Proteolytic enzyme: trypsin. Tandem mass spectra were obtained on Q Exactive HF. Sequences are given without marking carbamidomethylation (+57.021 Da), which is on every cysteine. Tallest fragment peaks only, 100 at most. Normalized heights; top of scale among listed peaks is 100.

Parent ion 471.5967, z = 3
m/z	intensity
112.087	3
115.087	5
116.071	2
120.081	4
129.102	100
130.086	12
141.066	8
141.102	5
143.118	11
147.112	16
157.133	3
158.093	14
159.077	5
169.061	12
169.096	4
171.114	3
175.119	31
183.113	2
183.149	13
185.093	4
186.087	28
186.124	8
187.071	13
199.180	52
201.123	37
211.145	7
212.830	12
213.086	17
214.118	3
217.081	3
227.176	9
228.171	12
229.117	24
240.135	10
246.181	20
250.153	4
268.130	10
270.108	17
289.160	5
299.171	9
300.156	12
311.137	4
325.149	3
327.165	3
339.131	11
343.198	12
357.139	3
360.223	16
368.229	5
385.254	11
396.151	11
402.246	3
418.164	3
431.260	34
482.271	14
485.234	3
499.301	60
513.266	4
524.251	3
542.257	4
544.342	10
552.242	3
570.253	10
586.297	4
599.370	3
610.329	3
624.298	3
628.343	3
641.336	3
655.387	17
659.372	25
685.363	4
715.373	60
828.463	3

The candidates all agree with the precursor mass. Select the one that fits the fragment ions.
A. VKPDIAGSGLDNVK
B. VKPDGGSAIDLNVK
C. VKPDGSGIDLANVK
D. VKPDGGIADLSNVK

C, peptide VKPDGSGIDLANVK. Looking at matched b and y ions, we get 4 for A, 5 for B, 7 for C and 4 for D.

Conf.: firm
Ions assigned: 129.102 y1-H2O; 130.086 y1-NH3; 147.112 y1; 211.145 b2-NH3; 228.171 b2; 240.135 b5-H2O++; 246.181 y2; 343.198 y3-NH3; 360.223 y3; 431.260 y4; 544.342 y5; 624.298 b7-NH3; 659.372 y6